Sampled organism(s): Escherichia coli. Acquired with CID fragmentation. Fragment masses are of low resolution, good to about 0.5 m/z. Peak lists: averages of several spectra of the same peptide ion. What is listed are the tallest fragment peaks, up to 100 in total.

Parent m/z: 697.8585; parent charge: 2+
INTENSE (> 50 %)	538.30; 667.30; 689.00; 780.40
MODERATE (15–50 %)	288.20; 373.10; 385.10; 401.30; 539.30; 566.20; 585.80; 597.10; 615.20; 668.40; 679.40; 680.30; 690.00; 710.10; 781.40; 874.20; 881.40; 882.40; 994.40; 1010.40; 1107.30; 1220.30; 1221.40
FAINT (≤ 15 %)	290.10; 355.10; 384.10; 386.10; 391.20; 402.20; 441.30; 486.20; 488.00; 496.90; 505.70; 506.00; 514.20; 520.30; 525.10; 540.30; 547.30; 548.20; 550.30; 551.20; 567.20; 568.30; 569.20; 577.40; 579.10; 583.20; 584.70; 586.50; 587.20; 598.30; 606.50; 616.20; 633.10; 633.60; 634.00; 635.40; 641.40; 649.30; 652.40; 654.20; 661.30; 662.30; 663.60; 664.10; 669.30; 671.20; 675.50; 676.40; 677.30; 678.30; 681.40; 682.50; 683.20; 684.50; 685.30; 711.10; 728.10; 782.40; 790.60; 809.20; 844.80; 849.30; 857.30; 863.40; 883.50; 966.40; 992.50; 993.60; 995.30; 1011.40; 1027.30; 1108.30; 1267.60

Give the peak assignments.
y2 +IR at 288.20 | y3 +L at 401.30 | y4 +H at 538.30 | y5 +E at 667.30 | y6 +L at 780.40 | y7 +T at 881.40 | y8 +E at 1010.40 | y8++ at 505.70 | y9++ +C(cam) at 585.80 | b3 +Q(pyro)LC(cam) at 385.10 | b4 +E at 514.20 | b5 +T at 615.20 | b7 +LE at 857.30 | b8 +H at 994.40 | y4-H2O at 520.30 | y5-H2O at 649.30 | y7-H2O at 863.40 | y8-H2O at 992.50 | b5-H2O at 597.10 | a4 at 486.20 | a5 at 587.20 | a8 at 966.40 | parent-H2O++ at 689.00 | b3 M+1 at 386.10 | y3 M+1 at 402.20 | y4 M+1 at 539.30 | b5 M+1 at 616.20 | y5 M+1 at 668.40 | y6 M+1 at 781.40 | y7 M+1 at 882.40 | b8 M+1 at 995.30 | y8 M+1 at 1011.40

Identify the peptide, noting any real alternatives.
* Q(pyro)LC(cam)ETLEHLIR: very high

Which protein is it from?
Phosphotransferase RcsD (rcsD, P39838), residues 858 to 868.

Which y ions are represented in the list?
y2, y3, y4, y5, y6, y7, y8 and y9.

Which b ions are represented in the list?
b3, b4, b5, b7 and b8.